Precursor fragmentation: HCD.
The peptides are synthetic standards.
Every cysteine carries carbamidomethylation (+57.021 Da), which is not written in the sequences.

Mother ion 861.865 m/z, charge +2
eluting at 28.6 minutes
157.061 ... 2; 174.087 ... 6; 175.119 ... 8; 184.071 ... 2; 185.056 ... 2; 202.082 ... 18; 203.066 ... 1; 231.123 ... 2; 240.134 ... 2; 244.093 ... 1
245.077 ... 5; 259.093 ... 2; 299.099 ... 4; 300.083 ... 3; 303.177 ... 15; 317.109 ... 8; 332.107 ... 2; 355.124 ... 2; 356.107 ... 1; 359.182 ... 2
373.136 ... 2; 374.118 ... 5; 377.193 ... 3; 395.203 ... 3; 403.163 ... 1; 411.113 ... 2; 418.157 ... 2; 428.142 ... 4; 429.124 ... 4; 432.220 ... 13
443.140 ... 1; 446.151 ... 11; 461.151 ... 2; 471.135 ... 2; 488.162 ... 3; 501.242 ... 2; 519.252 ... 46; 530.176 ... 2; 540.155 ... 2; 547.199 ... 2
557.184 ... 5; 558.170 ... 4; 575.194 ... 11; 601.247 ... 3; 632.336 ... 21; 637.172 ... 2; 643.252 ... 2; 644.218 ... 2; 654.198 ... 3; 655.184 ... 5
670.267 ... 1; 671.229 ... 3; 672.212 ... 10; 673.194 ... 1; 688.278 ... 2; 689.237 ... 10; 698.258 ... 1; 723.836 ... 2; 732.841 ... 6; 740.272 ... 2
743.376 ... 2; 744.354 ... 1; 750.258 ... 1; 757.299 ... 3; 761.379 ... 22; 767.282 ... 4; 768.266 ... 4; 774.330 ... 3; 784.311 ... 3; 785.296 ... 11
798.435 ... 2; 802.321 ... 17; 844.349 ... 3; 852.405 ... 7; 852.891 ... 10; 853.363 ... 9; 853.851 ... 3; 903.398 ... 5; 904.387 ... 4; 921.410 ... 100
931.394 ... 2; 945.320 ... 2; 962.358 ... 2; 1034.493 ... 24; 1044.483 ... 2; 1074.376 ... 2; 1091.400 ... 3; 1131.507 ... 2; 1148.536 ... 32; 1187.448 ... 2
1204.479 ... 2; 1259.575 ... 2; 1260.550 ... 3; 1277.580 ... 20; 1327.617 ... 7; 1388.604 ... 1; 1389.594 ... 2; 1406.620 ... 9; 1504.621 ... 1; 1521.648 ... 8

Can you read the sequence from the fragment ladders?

The precursor appears at m/z 861.865 with charge 2+; its neutral mass is 1721.715 Da.

The y-ion series, read from the C-terminus, with a start of 19.018 (water plus a proton):
y1 175.119: +156.101 = R
y2 303.177: +128.058 = Q
y3 432.220: +129.043 = E
y4 519.252: +87.032 = S
y5 632.336: +113.084 = L/I
y6 761.379: +129.043 = E
y7 921.410: +160.031 = C(+57.02)
y8 1034.493: +113.083 = L/I
y9 1148.536: +114.043 = N
y10 1277.580: +129.044 = E
y11 1406.620: +129.040 = E
y12 1521.648: +115.028 = D
The last y ion falls 201.07 short of MH+, which corresponds to possibly N + S (order not shown)

The b series is read from the N-terminus and starts from a proton (1.007):
b2 202.082: +201.075 = possibly N + S (order not shown)
b3 317.109: +115.027 = D
b4 446.151: +129.042 = E
b5 575.194: +129.043 = E
b6 689.237: +114.043 = N
b7 802.321: +113.084 = L/I
b8 962.358: +160.037 = C(+57.02)
b9 1091.400: +129.042 = E
b10 1204.479: +113.079 = L/I

These steps get as far as <gap 201.075>DEENLCELSEQR, leaving the gaps open. I and L are not distinguished.

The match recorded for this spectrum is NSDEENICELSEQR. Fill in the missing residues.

Gap 201.075 -> NS (201.075)
Total: 1721.716 Da calculated, 1721.715 Da from the precursor.

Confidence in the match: confident
Fragment matches:
m/z 175.119: y1
m/z 303.177: y2
m/z 432.220: y3
m/z 519.252: y4
m/z 632.336: y5
m/z 761.379: y6
m/z 921.410: y7
m/z 1034.493: y8
m/z 1148.536: y9
m/z 1277.580: y10
m/z 1406.620: y11
m/z 1521.648: y12
m/z 202.082: b2
m/z 317.109: b3
m/z 446.151: b4
m/z 575.194: b5
m/z 689.237: b6
m/z 802.321: b7
m/z 962.358: b8
m/z 1091.400: b9
m/z 1204.479: b10
m/z 501.242: y4-H2O
m/z 744.354: y6-NH3
m/z 903.398: y7-H2O
m/z 904.387: y7-NH3
m/z 1131.507: y9-NH3
m/z 1259.575: y10-H2O
m/z 1260.550: y10-NH3
m/z 1388.604: y11-H2O
m/z 1389.594: y11-NH3
m/z 1504.621: y12-NH3
m/z 184.071: b2-H2O
m/z 185.056: b2-NH3
m/z 299.099: b3-H2O
m/z 300.083: b3-NH3
m/z 428.142: b4-H2O
m/z 429.124: b4-NH3
m/z 557.184: b5-H2O
m/z 558.170: b5-NH3
m/z 671.229: b6-H2O
m/z 672.212: b6-NH3
m/z 784.311: b7-H2O
m/z 785.296: b7-NH3
m/z 945.320: b8-NH3
m/z 1074.376: b9-NH3
m/z 1187.448: b10-NH3
m/z 174.087: a2
m/z 418.157: a4
m/z 547.199: a5
m/z 774.330: a7
m/z 203.066: internal SD
m/z 244.093: internal EN
m/z 245.077: internal DE
m/z 259.093: internal EE
m/z 332.107: internal SDE
m/z 355.124: internal EEN-H2O
m/z 356.107: internal DEE-H2O
m/z 373.136: internal EEN
m/z 374.118: internal DEE
m/z 403.163: internal ICE
m/z 461.151: internal SDEE
m/z 488.162: internal DEEN